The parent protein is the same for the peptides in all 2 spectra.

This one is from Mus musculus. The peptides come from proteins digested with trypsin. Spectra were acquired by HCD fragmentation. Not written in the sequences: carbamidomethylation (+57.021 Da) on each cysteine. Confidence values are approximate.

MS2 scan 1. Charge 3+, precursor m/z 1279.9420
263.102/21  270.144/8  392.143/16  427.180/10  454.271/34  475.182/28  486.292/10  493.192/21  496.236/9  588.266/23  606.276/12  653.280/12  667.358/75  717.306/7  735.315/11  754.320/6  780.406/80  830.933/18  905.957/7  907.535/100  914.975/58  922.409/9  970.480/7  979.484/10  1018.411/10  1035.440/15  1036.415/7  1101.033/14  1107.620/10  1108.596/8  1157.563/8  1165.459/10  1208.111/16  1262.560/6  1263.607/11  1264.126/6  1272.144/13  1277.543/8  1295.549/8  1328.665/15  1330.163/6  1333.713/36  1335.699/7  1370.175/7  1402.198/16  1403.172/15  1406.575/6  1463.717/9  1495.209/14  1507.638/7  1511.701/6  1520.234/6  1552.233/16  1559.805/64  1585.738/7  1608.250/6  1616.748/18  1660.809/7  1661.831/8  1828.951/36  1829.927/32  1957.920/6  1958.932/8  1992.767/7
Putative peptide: DFETLENWM(+15.99)LQTLNEEPATPEPEAEPPRAPELK, very strong
Fragment annotation:
* 486.292 = y4
* 907.535 = y8
* 454.271 = y8 2+
* 1107.620 = y10
* 1333.713 = y12
* 667.358 = y12 2+
* 1559.805 = y14
* 780.406 = y14 2+
* 830.933 = y15 2+
* 1828.951 = y17
* 914.975 = y17 2+
* 979.484 = y18 2+
* 1101.033 = y20 2+
* 1157.563 = y21 2+
* 1208.111 = y22 2+
* 1272.144 = y23 2+
* 1328.665 = y24 2+
* 1402.198 = y25 2+
* 1495.209 = y26 2+
* 1552.233 = y27 2+
* 1616.748 = y28 2+
* 263.102 = b2
* 392.143 = b3
* 493.192 = b4
* 606.276 = b5
* 735.315 = b6
* 1035.440 = b8
* 1295.549 = b10
* 905.957 = y17-H2O 2+
* 970.480 = y18-H2O 2+
* 1263.607 = y23-NH3 2+
* 1608.250 = y28-NH3 2+
* 475.182 = b4-H2O
* 588.266 = b5-H2O
* 717.306 = b6-H2O
* 1018.411 = b8-NH3
* 1165.459 = b9-NH3
* 1277.543 = b10-H2O
* 1406.575 = b11-NH3
* 1507.638 = b12-NH3
* 270.144 = internal PAT
* 427.180 = internal EEPA
* 496.236 = internal PATPE
* 653.280 = internal PEPEAE

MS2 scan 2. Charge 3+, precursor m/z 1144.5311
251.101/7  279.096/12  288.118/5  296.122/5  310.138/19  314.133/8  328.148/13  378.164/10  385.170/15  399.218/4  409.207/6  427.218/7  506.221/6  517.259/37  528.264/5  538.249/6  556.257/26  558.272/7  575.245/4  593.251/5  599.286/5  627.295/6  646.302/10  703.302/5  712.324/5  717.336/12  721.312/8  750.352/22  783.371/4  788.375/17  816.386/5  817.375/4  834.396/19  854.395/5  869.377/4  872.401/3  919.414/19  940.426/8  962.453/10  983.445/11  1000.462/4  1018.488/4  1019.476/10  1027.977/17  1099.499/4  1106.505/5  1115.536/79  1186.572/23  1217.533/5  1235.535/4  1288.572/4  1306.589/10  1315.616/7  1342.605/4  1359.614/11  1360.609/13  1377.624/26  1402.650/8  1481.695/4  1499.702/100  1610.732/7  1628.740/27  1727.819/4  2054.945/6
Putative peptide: DYVQSQLQGSEAAPETVEPSEAPVMAAEPTGDK, very strong
Fragment annotation:
* 517.259 = y5
* 646.302 = y6
* 717.336 = y7
* 788.375 = y8
* 919.414 = y9
* 1018.488 = y10
* 1115.536 = y11
* 558.272 = y11 2+
* 1186.572 = y12
* 1315.616 = y13
* 1402.650 = y14
* 1499.702 = y15
* 750.352 = y15 2+
* 1628.740 = y16
* 1727.819 = y17
* 2054.945 = y20
* 1027.977 = y20 2+
* 279.096 = b2
* 378.164 = b3
* 506.221 = b4
* 593.251 = b5
* 721.312 = b6
* 834.396 = b7
* 962.453 = b8
* 1019.476 = b9
* 1106.505 = b10
* 1306.589 = b12
* 1377.624 = b13
* 1481.695 = y15-H2O
* 1610.732 = y16-H2O
* 575.245 = b5-H2O
* 703.302 = b6-H2O
* 816.386 = b7-H2O
* 817.375 = b7-NH3
* 1217.533 = b11-H2O
* 1288.572 = b12-H2O
* 1359.614 = b13-H2O
* 251.101 = a2
* 288.118 = internal SEA
* 296.122 = internal EPS-H2O
* 310.138 = internal PET-H2O
* 314.133 = internal EPS
* 328.148 = internal PET
* 385.170 = internal PSEA
* 427.218 = internal PETV
* 556.257 = internal PETVE
* 599.286 = internal PVMAAE
* 1360.609 = b13-H2O iso1

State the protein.
Thioredoxin domain-containing protein 5 (Txndc5, Q91W90).

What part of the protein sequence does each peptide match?
DFETLENWMLQTLNEEPATPEPEAEPPRAPELK (142-174), DYVQSQLQGSEAAPETVEPSEAPVMAAEPTGDK (274-306).

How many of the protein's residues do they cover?
Of 417 residues, they cover 66 (16%).